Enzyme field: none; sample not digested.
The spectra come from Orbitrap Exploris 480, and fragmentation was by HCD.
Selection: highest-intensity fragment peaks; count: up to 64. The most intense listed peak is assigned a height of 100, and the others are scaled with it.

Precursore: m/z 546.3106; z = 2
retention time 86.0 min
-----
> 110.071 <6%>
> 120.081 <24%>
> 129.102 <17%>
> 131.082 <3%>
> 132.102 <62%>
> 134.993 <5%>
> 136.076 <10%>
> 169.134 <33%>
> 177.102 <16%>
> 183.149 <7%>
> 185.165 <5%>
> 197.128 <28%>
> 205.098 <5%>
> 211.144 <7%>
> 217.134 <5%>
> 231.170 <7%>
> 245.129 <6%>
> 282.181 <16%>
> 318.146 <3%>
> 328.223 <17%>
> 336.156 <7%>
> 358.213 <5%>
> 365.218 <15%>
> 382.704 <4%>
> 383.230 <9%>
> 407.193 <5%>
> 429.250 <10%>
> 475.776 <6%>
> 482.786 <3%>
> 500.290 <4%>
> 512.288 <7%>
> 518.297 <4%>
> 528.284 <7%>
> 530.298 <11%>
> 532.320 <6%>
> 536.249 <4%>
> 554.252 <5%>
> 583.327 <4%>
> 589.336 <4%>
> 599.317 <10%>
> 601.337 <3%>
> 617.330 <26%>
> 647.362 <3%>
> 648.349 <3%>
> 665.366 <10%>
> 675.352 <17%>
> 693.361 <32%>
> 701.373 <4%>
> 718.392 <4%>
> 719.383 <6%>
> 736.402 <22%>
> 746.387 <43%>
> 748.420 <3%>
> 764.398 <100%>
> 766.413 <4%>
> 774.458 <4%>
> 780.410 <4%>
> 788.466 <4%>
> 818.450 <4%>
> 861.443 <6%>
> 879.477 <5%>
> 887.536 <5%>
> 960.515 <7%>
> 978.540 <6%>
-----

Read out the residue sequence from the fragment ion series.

The precursor at m/z 546.3106 with charge 2+ has a neutral mass of 1090.607 Da.

y ladder, read from the C-terminal end, beginning with water plus a proton (19.018):
y1 132.102: +113.084 = L/I
y2 231.170: +99.068 = V
y3 328.223: +97.053 = P
Remaining mass between the last y ion and MH+: 763.39 = unidentified residues

b series, read from the N-terminus, beginning at a proton (1.007):
b2 245.129: +244.122 = a gap that may be F + P, or L/I + M (this step gives no order)
b3 358.213: +113.084 = L/I
b4 429.250: +71.037 = A
b5 530.298: +101.048 = T
b6 693.361: +163.063 = Y
b7 764.398: +71.037 = A
b8 861.443: +97.045 = P
b9 960.515: +99.072 = V
From the last b ion to the whole peptide (MH+, less water): 113.09 = L/I

These steps get as far as (244.122 Da)LATYAPVL, leaving the gaps open. Read L as L or I.

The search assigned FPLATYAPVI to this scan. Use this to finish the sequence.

244.122 = FP (calculated 244.121)
The peptide's calculated mass is 1090.606 Da.

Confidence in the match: very high
Fragment annotation:
ion	m/z
y1	132.102
y2	231.170
y3	328.223
b2	245.129
b3	358.213
b4	429.250
b5	530.298
b6	693.361
b7	764.398
b8	861.443
b9	960.515
b5-18	512.288
b6-18	675.352
b7-18	746.387
a2	217.134
a6	665.366
a7	736.402
internal-PV-28	169.134
internal-PL-28	183.149
internal-PV	197.128
internal-PL	211.144
internal-PLA	282.181
internal-ATY-18	318.146
internal-ATY	336.156
internal-PLAT	383.230
internal-ATYA	407.193
internal-PLATYA	617.330
imm(F)	120.081
imm(Y)	136.076